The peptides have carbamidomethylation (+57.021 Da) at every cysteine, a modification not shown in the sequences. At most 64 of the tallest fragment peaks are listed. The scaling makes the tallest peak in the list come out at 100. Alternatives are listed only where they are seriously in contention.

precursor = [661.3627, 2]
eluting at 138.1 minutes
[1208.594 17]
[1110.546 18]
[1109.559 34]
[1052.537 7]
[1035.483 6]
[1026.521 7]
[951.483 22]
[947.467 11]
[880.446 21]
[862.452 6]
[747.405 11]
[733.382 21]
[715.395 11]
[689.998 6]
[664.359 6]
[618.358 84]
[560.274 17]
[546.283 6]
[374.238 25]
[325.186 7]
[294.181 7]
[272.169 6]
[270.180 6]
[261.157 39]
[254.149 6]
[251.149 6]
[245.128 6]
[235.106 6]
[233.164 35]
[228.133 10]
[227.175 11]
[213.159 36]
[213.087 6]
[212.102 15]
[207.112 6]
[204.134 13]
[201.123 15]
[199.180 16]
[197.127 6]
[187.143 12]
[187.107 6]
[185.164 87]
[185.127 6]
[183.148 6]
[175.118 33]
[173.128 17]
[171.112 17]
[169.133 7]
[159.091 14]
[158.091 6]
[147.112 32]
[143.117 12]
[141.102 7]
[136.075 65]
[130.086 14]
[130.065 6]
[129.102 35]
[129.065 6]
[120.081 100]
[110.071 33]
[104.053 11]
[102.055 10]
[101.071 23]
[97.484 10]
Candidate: VLGTAFDPFLGGK, 99%
PTMs: none
Chemical formula: C63H96N14O17
Theoretical neutral mass: 1320.7078 Da
Share of listed intensity explained: 54%
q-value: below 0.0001
Protein: Heat shock protein 105 kDa (Hsph1, Q61699)
Location: 222-234
Organism: Mus musculus
Assignments: 120.081: F immonium, 185.164: a2, 618.358: y6, 261.157: y3, 213.159: b2, 129.102: y1-18, 1109.559: y11, 147.112: y1, 374.238: y4, 951.483: y9, 880.446: y8, 733.382: y7, 171.112: int. LG, 130.086: y1-17, 204.134: y2, 143.117: int. LG-28, 228.133: int. LGG, 1052.537: y10, 245.128: int. PF, 187.107: y2-17, 213.087: int. DP, 270.180: b3

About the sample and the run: Taxon: Mus musculus. Enzyme: trypsin. The mass spectrometer used was Q Exactive, with HCD as the fragmentation method.